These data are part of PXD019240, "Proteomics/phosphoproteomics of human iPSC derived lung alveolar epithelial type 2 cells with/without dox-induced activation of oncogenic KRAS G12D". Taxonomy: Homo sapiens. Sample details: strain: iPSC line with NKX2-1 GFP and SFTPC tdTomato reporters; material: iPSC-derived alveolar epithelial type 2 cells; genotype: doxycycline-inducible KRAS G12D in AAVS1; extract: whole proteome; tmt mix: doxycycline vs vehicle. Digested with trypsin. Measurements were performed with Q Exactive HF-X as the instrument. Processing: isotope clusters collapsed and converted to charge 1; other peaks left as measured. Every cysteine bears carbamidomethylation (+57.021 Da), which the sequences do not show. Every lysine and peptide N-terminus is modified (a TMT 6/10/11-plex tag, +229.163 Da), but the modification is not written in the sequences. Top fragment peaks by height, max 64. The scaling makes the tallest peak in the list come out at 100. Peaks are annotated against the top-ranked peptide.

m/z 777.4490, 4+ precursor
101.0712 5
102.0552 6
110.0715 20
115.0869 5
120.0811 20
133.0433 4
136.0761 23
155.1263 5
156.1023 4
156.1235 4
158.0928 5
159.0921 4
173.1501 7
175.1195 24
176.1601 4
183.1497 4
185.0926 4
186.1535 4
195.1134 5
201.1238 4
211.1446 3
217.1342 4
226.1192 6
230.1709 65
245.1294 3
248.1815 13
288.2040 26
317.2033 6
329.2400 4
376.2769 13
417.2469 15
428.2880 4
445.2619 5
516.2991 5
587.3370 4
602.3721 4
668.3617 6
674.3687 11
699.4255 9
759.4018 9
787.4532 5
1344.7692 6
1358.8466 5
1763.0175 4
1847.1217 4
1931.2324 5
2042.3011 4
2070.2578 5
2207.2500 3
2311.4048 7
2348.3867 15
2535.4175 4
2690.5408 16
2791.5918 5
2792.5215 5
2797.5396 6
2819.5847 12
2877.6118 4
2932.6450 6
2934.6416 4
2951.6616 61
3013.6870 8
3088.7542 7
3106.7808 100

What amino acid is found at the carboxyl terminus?
R = arginine.

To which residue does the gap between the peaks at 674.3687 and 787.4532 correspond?
The distance between the peaks is 113.0845, which fits the residue mass of leucine or isoleucine (L/I), 113.0841.

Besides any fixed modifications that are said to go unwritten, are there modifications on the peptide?
No, there is none to report.

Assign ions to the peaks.
175.12 y1; 288.20 y2; 417.25 y3; 759.40 y6; 1344.77 y9; 2207.25 y14; 317.20 b1; 445.26 b2; 516.30 b3; 587.34 b4; 674.37 b5; 787.45 b6; 1358.85 b9; 1763.02 b12; 2348.39 b15; 2690.54 b18; 2819.58 b19; 2932.65 b20; 158.09 y1-NH3; 2791.59 a19; 3106.78 precursor; 101.07 Imm-Q; 102.06 Imm-E; 120.08 Imm-F; 230.17 tag ion

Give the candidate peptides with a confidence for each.
SQAASILTKFQELKDVQDELR [secure]

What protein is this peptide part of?
Structural maintenance of chromosomes protein 2 (SMC2, O95347), residues 669 to 689.

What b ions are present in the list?
b1, b2, b3, b4, b5, b6, b9, b12, b15, b18, b19 and b20.

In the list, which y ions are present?
y1, y2, y3, y6, y9 and y14.